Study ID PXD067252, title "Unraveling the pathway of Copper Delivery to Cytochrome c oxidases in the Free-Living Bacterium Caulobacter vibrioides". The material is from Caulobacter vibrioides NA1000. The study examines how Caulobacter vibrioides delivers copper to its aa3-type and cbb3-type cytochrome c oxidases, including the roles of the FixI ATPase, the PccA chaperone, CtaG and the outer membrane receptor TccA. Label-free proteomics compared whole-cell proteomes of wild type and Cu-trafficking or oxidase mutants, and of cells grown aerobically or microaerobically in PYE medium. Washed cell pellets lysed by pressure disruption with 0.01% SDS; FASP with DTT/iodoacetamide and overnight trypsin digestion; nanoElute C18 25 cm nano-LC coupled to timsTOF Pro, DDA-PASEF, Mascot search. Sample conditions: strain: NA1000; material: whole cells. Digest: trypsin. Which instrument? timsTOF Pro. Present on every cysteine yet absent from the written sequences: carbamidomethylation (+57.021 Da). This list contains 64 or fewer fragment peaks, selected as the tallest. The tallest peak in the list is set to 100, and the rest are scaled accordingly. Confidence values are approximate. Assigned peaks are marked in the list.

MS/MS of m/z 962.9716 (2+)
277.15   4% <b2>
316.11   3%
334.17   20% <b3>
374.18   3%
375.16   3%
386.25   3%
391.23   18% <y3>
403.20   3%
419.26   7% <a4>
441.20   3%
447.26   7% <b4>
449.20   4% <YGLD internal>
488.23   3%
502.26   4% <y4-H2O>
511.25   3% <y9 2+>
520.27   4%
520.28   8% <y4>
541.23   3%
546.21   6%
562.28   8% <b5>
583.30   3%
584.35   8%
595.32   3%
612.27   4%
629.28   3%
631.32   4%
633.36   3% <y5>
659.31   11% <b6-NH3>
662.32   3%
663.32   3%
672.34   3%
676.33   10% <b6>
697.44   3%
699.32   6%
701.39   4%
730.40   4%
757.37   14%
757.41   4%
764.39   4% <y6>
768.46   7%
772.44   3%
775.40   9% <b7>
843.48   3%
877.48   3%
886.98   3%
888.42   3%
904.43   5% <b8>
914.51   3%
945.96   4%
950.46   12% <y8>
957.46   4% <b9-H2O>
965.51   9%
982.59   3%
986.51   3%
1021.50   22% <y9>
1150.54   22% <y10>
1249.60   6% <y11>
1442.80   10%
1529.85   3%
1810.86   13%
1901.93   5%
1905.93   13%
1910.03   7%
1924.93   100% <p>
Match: IYGLDNVQ(deam)AGEMLEFPK (prob. 0.99)
Modifications: deamidation on Q8
Formula: C87H133N19O28S
Calculated monoisotopic mass: 1923.9288 Da
Error: -0.1 ppm
Explained intensity: 60%
Cleavages seen: 12 of 16
Residues whose order the peaks leave open: I1-Y2, G10-E11, F15-K17